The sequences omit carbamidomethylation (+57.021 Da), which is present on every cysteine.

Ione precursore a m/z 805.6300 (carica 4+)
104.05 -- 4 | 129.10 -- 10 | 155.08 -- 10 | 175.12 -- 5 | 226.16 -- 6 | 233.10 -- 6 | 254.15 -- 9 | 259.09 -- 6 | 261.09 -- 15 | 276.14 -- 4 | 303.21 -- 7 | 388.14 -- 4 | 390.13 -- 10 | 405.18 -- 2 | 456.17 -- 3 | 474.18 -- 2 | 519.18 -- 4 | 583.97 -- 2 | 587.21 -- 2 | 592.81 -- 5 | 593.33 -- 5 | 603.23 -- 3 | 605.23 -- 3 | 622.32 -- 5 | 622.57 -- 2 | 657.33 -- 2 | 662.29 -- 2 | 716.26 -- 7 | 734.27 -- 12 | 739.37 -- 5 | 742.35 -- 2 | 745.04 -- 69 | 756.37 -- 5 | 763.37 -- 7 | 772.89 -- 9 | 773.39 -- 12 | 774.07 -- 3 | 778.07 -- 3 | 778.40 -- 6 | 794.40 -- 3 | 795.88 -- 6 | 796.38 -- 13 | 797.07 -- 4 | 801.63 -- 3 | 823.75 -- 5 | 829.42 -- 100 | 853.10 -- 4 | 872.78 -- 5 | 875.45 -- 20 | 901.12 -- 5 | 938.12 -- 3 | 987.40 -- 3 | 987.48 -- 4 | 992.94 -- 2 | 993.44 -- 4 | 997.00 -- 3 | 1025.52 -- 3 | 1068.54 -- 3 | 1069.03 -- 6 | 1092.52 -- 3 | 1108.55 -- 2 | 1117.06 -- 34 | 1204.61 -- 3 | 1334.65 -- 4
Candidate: MEEESGAPGVPSGNGAPGPKGEGERPAQNEKR, probability 90%
Molecular formula: C131H211N43O50S
Monoisotopic mass: 3218.5011 Da
Precursor mass error: -3.2 ppm
Explained intensity: 71%
Source protein: Heterogeneous nuclear ribonucleoprotein M (HNRNPM, P52272)
Protein positions: 18-49
Organism: Homo sapiens
Precursor neutral mass: 3218.491 Da
Residues whose order the peaks leave open: M1-E2, S5-G6, S12-A16, P17-G21, G23-E30
Fragment annotation:
y1: 175.12
y2: 303.21
y10++: 592.81
y11++: 657.33
y16++: 875.45
y16+++: 583.97
y21++: 1068.54
y22++: 1117.06
y22+++: 745.04
y23+++: 778.07
y24+++: 797.07
y25+++: 829.42
y26+++: 853.10
y28+++: 901.12
b2: 261.09
b3: 390.13
b4: 519.18
b7: 734.27
y22-NH3++: 1108.55
b7-H2O: 716.26
a2: 233.10
internal PG: 155.08
internal PK: 226.16
internal PGV: 254.15
internal EE: 259.09
internal EEE: 388.14
imm. M: 104.05
y23+++ isotope: 778.40
y21++ isotope: 1069.03

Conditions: Source species: Homo sapiens. Recorded for this sample: strain: K562; material: nuclear fraction; extract: total protein; method: nanoLC-MS/MS Q Exactive Plus, data-dependent. The protease used was trypsin. Dissociation method: HCD.